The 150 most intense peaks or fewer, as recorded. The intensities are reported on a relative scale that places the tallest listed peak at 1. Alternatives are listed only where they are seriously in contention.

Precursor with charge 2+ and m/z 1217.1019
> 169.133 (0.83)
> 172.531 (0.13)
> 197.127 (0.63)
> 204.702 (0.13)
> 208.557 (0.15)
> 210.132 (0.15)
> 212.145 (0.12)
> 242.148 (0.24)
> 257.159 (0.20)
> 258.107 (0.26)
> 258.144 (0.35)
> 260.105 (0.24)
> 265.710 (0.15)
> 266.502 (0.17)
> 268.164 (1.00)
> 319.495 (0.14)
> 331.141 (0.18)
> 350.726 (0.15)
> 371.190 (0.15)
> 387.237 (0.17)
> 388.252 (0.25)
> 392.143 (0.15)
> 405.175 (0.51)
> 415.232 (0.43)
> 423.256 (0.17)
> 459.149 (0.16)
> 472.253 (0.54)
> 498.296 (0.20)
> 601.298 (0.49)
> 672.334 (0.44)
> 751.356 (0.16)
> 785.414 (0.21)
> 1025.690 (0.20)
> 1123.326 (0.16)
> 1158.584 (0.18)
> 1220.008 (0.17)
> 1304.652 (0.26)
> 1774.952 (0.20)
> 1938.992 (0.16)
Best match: (+26)-AVAFGEALKDEFFTYAMQLQK [0.40]
Fragment annotation:
ion	m/z
a2	169.133
b2	197.127
internal QL	242.148
y2-H2O	257.159
internal GEA	258.107
y2-NH3	258.144
internal MQ	260.105
b3	268.164
internal AMQ	331.141
internal GEAL	371.190
a4	387.237
y3	388.252
internal DEF	392.143
internal AFGE	405.175
b4	415.232
b5	472.253
b6	601.298
b7	672.334
b8	785.414
b12	1304.652

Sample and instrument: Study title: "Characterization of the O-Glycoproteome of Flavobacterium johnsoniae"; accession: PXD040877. The sample is from Flavobacterium johnsoniae UW101. Protein cleavage by trypsin. Data were collected on Orbitrap Fusion Lumos.